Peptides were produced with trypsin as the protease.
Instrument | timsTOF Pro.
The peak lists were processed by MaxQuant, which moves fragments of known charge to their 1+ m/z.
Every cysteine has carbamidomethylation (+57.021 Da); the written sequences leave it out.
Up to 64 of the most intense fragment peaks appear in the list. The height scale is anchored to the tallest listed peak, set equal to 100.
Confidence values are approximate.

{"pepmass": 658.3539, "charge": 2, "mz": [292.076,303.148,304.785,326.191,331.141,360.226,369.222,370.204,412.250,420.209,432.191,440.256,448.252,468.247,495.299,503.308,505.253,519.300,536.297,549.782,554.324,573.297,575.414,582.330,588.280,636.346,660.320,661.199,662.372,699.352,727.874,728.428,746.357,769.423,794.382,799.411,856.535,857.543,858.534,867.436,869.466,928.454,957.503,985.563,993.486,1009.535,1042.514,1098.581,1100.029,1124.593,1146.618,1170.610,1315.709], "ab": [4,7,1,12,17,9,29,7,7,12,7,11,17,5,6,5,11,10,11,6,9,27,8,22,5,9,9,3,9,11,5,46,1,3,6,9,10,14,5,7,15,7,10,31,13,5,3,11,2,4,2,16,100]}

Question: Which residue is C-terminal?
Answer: Lysine, symbol K.

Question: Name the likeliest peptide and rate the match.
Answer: GLCEKPLASAAAK [0.99]

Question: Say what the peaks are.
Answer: [(1315.709, "precursor"), (728.428, "y8"), (985.563, "y10"), (573.297, "y11²⁺"), (331.141, "b3"), (869.466, "b8"), (505.253, "b10-H2O²⁺"), (1098.581, "b11"), (856.535, "y9"), (360.226, "y4"), (303.148, "a3"), (549.782, "b11²⁺"), (588.280, "b5")]

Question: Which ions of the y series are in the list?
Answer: y4, y8, y9, y10 and y11.

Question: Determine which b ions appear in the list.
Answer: b3, b5, b8 and b11.